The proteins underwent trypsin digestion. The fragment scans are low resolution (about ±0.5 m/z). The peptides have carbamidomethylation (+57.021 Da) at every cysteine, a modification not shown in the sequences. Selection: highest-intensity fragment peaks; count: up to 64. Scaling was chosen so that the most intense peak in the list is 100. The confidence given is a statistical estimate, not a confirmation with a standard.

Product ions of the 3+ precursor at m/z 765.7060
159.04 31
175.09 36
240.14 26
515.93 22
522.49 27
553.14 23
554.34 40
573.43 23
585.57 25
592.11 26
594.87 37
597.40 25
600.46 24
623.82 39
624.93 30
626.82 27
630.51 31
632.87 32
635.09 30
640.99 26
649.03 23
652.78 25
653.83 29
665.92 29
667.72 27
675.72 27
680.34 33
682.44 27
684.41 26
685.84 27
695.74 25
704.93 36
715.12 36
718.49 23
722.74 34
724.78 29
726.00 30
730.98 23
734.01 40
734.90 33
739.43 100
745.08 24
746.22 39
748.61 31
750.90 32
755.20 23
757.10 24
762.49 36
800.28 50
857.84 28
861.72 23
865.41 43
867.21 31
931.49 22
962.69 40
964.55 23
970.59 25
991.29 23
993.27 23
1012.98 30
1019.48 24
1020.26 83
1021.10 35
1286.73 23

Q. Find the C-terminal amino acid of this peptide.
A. Arginine (R)

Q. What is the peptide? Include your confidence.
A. ASVGGPLDGQKEYKVSSCEQR, almost certain

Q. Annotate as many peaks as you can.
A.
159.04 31 b2
175.09 36 y1
240.14 26 b3-H2O
515.93 22 n/a
522.49 27 n/a
553.14 23 n/a
554.34 40 n/a
573.43 23 n/a
585.57 25 n/a
592.11 26 y4
594.87 37 n/a
597.40 25 n/a
600.46 24 n/a
623.82 39 n/a
624.93 30 n/a
626.82 27 n/a
630.51 31 n/a
632.87 32 n/a
635.09 30 n/a
640.99 26 n/a
649.03 23 n/a
652.78 25 n/a
653.83 29 n/a
665.92 29 n/a
667.72 27 n/a
675.72 27 n/a
680.34 33 y18³⁺
682.44 27 n/a
684.41 26 n/a
685.84 27 n/a
695.74 25 n/a
704.93 36 n/a
715.12 36 n/a
718.49 23 n/a
722.74 34 n/a
724.78 29 n/a
726.00 30 n/a
730.98 23 n/a
734.01 40 n/a
734.90 33 n/a
739.43 100 n/a
745.08 24 n/a
746.22 39 n/a
748.61 31 n/a
750.90 32 n/a
755.20 23 n/a
757.10 24 n/a
762.49 36 n/a
800.28 50 n/a
857.84 28 y14²⁺
861.72 23 n/a
865.41 43 y7
867.21 31 n/a
931.49 22 n/a
962.69 40 y16²⁺
964.55 23 n/a
970.59 25 n/a
991.29 23 y17²⁺
993.27 23 y8
1012.98 30 n/a
1019.48 24 y18²⁺
1020.26 83 n/a
1021.10 35 n/a
1286.73 23 n/a

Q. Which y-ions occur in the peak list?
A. y1, y4, y7, y8, y14, y16, y17 and y18.

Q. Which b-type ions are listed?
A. b2.

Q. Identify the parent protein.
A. Palladin (Palld, Q9ET54), residues 972 to 992.